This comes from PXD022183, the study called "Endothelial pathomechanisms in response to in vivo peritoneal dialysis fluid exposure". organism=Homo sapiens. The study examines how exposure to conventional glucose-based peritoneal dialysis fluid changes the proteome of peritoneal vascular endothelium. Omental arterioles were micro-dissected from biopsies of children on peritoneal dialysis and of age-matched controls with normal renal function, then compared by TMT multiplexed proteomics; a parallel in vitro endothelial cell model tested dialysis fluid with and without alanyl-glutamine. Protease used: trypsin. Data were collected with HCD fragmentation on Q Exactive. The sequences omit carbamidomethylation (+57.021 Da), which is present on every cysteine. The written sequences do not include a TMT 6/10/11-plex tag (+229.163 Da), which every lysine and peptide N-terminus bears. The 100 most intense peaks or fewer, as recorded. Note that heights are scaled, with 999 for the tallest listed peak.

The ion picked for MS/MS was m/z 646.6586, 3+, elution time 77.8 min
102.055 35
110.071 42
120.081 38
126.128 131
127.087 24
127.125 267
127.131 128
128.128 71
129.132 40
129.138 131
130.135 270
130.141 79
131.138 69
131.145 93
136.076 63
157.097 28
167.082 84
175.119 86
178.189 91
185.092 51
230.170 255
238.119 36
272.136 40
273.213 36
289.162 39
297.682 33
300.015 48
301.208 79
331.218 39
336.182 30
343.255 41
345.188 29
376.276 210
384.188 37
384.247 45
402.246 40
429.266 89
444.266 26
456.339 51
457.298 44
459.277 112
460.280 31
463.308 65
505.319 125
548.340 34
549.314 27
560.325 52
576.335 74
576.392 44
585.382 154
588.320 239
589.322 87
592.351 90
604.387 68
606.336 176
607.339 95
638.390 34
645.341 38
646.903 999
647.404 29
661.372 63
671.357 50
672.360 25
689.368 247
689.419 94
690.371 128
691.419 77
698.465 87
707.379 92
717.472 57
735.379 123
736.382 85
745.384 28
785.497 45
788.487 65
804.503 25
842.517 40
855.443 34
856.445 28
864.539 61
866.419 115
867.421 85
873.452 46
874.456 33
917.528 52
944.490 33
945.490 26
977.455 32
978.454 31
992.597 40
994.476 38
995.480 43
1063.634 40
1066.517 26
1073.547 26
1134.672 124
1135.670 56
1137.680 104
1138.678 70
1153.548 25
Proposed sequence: TQETPSAQMEGFLNR
Posterior probability: 0.99
Modifications: only the fixed ones; Molecular formula: C79[13C]4H133N22[15N]O28S; Theoretical neutral mass: 1936.9516 Da; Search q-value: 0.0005; From protein: Spectrin beta chain, non-erythrocytic 1 (SPTBN1, Q01082); Taxon: Homo sapiens; Neutral mass: 1936.954 Da; Order not fixed by the main ion series: P5-S6
Fragment annotation:
102.055  immonium E
120.081  immonium F
126.128  tag reporter
127.125  tag reporter
127.131  tag reporter
128.128  tag reporter
129.132  tag reporter
129.138  tag reporter
130.135  tag reporter
130.141  tag reporter
131.138  tag reporter
131.145  tag reporter
175.119  y1
230.170  intact tag
272.136  y2-NH3
289.162  y2
331.218  b1
384.188  internal-PSAQ
402.246  y3
459.277  b2
460.280  b2 M+1
549.314  y4
560.325  a3
588.320  b3
589.322  b3 M+1
606.336  y5
607.339  y5 M+1
661.372  a4
671.357  b4-H2O
672.360  b4-H2O M+1
689.368  b4
690.371  b4 M+1
735.379  y6
736.382  y6 M+1
855.443  b6-H2O
856.445  b6-H2O M+1
866.419  y7
867.421  y7 M+1
873.452  b6
874.456  b6 M+1
944.490  b7
945.490  b7 M+1
977.455  y8-NH3
978.454  y8-NH3 M+1
994.476  y8
995.480  y8 M+1